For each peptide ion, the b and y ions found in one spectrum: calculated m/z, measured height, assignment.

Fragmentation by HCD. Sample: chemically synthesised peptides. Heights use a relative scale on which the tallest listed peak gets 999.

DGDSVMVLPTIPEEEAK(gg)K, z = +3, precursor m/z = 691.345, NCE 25
> 147.1128/30 "y1"
> 173.0557/80 "b2"
> 288.0826/170 "b3"
> 375.1147/150 "b4"
> 389.2507/20 "y2"
> 460.2878/30 "y3"
> 472.7378/989 "y7^2"
> 474.1831/110 "b5"
> 529.2798/60 "y8^2"
> 589.3304/30 "y4"
> 605.2236/90 "b6"
> 628.3301/889 "y10^2"
> 684.8721/470 "y11^2"
> 704.2920/160 "b7"
> 718.3730/80 "y5"
> 734.4063/60 "y12^2"
> 799.9266/240 "y13^2"
> 817.3760/190 "b8"
> 847.4156/70 "y6"
> 849.4608/50 "y14^2"
> 892.9767/30 "y15^2"
> 914.4288/10 "b9"
> 944.4683/999 "y7"
> 950.4902/10 "y16^2"
> 1015.4765/70 "b10"
> 1057.5524/40 "y8"
> 1128.5605/30 "b11"
> 1158.6001/30 "y9"
> 1255.6528/330 "y10"
> 1368.7369/30 "y11"

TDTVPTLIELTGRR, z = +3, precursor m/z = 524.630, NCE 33
> 175.1190/40 "y1"
> 217.0819/140 "b2"
> 318.1296/80 "b3"
> 422.7536/10 "y7^2"
> 479.2956/20 "y8^2"
> 529.8195/40 "y9^2"
> 578.3458/999 "y10^2"
> 602.3733/10 "y5"
> 627.8801/110 "y11^2"
> 678.4039/360 "y12^2"
> 731.4158/10 "y6"
> 735.9174/80 "y13^2"

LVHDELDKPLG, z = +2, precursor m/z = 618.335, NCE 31
> 189.1234/20 "y2"
> 213.1598/20 "b2"
> 286.1761/400 "y3"
> 350.2187/170 "b3"
> 414.2711/50 "y4"
> 465.2456/50 "b4"
> 512.2589/999 "y9^2"
> 524.2771/70 "b9^2"
> 529.2980/30 "y5"
> 561.7931/130 "y10^2"
> 580.8192/120 "b10^2"
> 594.2882/100 "b5"
> 642.3821/30 "y6"
> 707.3723/70 "b6"
> 771.4247/50 "y7"
> 822.3992/120 "b7"
> 886.4517/170 "y8"
> 950.4942/110 "b8"
> 1023.5106/90 "y9"